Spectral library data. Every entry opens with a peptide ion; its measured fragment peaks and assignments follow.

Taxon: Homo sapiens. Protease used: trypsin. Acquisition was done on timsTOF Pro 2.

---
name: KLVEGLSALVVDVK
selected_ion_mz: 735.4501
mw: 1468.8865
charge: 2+
ions:
- [323.242, 0.015, "b3-H2O"]
- [361.208, 0.010, "y3"]
- [460.275, 0.023, "y4"]
- [470.299, 0.012, "b4"]
- [527.320, 0.013, "b5"]
- [559.340, 0.017, "y5"]
- [612.401, 0.019, "a6"]
- [635.358, 0.012]
- [640.395, 0.014, "b6"]
- [641.404, 0.024]
- [652.363, 0.017]
- [769.468, 0.015]
- [798.459, 0.013, "b8"]
- [830.496, 0.056, "y8"]
- [840.506, 0.012]
- [911.549, 0.016, "b9"]
- [1000.591, 0.031, "y10"]
- [1010.621, 0.047, "b10"]
- [1129.634, 0.059, "y11"]
- [1224.710, 0.042, "b12"]
- [1226.783, 0.011]
- [1228.723, 0.046, "y12"]
- [1323.783, 0.021, "b13"]
- [1341.795, 0.010, "y13"]
- [1451.869, 0.051]
- [1469.168, 0.016]
- [1469.648, 0.022]
- [1469.882, 1.000, "prec"]
Assignment confidence: very high, 99%